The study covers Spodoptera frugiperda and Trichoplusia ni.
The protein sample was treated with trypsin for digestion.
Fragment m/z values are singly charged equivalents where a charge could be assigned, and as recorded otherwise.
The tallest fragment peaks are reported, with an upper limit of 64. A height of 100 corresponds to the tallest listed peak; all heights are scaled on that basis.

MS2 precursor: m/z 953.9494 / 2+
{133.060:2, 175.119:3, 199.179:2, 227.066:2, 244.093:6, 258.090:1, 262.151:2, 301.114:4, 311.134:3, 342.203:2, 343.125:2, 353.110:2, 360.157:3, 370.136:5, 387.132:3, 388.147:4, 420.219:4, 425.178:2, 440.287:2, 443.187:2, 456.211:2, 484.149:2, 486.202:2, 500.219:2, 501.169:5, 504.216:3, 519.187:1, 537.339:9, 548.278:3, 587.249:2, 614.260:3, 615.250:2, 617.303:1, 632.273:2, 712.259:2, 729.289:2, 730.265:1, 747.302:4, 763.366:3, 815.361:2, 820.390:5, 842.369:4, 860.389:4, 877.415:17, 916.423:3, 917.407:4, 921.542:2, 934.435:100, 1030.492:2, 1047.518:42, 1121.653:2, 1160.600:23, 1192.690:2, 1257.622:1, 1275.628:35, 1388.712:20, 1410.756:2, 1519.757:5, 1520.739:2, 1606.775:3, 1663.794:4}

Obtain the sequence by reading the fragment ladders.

The precursor is at m/z 953.9494, its charge is 2+, and its neutral mass is 1905.884 Da.

From the C-terminus, the y series, with water plus one proton (19.018) as its origin:
y1 175.119: +156.101 = R
y2 262.151: +87.032 = S
y4 420.219: +158.068 = a gap that fits A + S, or G + T (order open)
y5 548.278: +128.059 = Q
y7 763.366: +215.088 = a gap that fits N + T, or Q + S (order open)
y8 820.390: +57.024 = G
y9 877.415: +57.025 = G
y10 934.435: +57.020 = G
y11 1047.518: +113.083 = L/I
y12 1160.600: +113.082 = L/I
y13 1275.628: +115.028 = D
y14 1388.712: +113.084 = L/I
y15 1519.757: +131.045 = M
y16 1606.775: +87.018 = S
y17 1663.794: +57.019 = G
Step from the final y ion to the whole peptide (MH+): 243.10 = a gap that fits D + Q, or E + N, or G + W (order open)

b ladder from the N-terminus, baseline proton = 1.007:
b2 244.093: +243.086 = a gap that fits D + Q, or E + N, or G + W (order open)
b3 301.114: +57.021 = G
b4 388.147: +87.033 = S
b5 519.187: +131.040 = M
b6 632.273: +113.086 = L/I
b7 747.302: +115.029 = D
b8 860.389: +113.087 = L/I
b10 1030.492: +170.103 = a gap that fits A + V, or G + L/I (order open)

Sequence with mass gaps: <243.086>GSMLDLLGGG<215.088>Q<158.068>SR. Read L as L or I.

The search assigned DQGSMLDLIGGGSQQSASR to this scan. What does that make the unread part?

243.086 Da is DQ, whose residues add up to 243.086.
215.088 Da is SQ, whose residues add up to 215.091.
158.068 Da is SA, whose residues add up to 158.069.
Calculated mass 1905.885 Da; observed 1905.884 Da.

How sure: almost certain, 99%
What each peak is: 934.435: y10; 1047.518: y11; 1275.628: y13; 1160.600: y12; 1388.712: y14; 877.415: y9; 244.093: b2; 1519.757: y15; 501.169: b5-H2O; 370.136: b4-H2O; 820.390: y8; 842.369: b8-H2O; 1663.794: y17; 388.147: b4; 917.407: y10-NH3; 301.114: b3; 420.219: y4; 860.389: b8; 747.302: b7; 175.119: y1; 360.157: int(MLD); 763.366: y7; 916.423: y10-H2O; 614.260: b6-H2O; 1606.775: y16; 548.278: y5; 615.250: b6-NH3; 262.151: y2; 729.289: b7-H2O; 632.273: b6; 227.066: b2-NH3; 342.203: int(LDL); 1030.492: b10; 519.187: b5; 1257.622: y13-H2O; 730.265: b7-NH3